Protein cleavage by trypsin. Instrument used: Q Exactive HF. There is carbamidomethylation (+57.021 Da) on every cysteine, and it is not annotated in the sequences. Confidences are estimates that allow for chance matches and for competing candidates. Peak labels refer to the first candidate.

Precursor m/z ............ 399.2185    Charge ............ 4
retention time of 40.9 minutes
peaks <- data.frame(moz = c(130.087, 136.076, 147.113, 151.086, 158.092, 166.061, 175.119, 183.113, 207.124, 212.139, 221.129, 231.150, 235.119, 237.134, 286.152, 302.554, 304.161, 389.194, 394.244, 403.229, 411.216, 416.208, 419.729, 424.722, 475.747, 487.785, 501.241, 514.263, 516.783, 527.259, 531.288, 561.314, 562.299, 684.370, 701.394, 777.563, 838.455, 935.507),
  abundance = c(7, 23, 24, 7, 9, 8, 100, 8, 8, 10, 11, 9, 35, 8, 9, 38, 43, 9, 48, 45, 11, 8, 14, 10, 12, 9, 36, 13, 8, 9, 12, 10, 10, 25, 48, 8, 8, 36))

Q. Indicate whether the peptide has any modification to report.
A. Modifications to report: none.

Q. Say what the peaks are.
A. y1 = 175.119; y2 = 304.161; y3 = 403.229; y4 = 531.288; y6 = 701.394; y7 = 838.455; y7^2+ = 419.729; y8 = 935.507; y9^2+ = 516.783; b5 = 562.299; b9^2+ = 475.747; y1-NH3 = 158.092; y2-H2O = 286.152; y4-NH3 = 514.263; y6-NH3 = 684.370; y7-NH3^2+ = 411.216; b2-H2O = 212.139; int PH-CO = 207.124; int PH = 235.119; int GPPH = 389.194

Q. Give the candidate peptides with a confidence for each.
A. KTFQGPPHGIQVER (prob. 99%)

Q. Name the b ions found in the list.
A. b5 and b9.

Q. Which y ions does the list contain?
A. y1, y2, y3, y4, y6, y7, y8 and y9.

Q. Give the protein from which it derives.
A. Ribulose bisphosphate carboxylase large chain (rbcL, O63094), residues 146 to 159; it is shared, with other genes numbering 1.